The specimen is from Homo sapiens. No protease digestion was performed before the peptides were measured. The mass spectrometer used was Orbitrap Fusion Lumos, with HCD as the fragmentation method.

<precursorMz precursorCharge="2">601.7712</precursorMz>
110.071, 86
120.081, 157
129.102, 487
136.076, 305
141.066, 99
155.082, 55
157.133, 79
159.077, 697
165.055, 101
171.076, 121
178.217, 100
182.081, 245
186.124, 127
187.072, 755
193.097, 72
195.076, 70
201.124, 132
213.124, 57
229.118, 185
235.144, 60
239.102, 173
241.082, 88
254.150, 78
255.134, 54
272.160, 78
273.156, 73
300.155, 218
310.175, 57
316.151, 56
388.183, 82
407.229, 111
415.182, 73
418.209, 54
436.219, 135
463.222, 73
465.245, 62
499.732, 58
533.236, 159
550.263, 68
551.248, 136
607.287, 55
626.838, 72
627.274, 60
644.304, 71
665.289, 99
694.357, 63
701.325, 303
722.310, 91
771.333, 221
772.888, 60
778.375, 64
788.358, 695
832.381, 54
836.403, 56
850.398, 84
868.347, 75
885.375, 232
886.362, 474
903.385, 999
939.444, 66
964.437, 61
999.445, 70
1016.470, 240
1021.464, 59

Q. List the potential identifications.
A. DALDSGKYNGY (high, 99%)

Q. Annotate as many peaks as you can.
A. 182.081 -> y_1, 239.102 -> y_2, 644.304 -> y_5, 701.325 -> y_6, 788.358 -> y_7, 903.385 -> y_8, 1016.470 -> y_9, 187.072 -> b_2, 300.155 -> b_3, 415.182 -> b_4, 850.398 -> b_8, 964.437 -> b_9, 1021.464 -> b_10, 627.274 -> y_5-NH3, 771.333 -> y_7-NH3, 885.375 -> y_8-H2O, 886.362 -> y_8-NH3, 999.445 -> y_9-NH3, 499.732 -> y_9-H2O++, 832.381 -> b_8-H2O, 159.077 -> a_2, 272.160 -> a_3, 186.124 -> int(GK), 201.124 -> int(LD-CO), 229.118 -> int(LD), 273.156 -> int(SGK), 316.151 -> int(LDS), 388.183 -> int(DSGK), 436.219 -> int(SGKY), 136.076 -> immonium Y

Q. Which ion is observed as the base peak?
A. Identity of m/z 903.385: y_8 - the last 8 residues (DSGKYNGY), charge 1+.

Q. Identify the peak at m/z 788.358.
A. The peak at m/z 788.358 is assigned to y_7, which represents the last 7 residues (SGKYNGY), charge 1+.

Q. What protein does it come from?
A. Tyrosine aminotransferase (TAT, P17735), residues 99 to 109.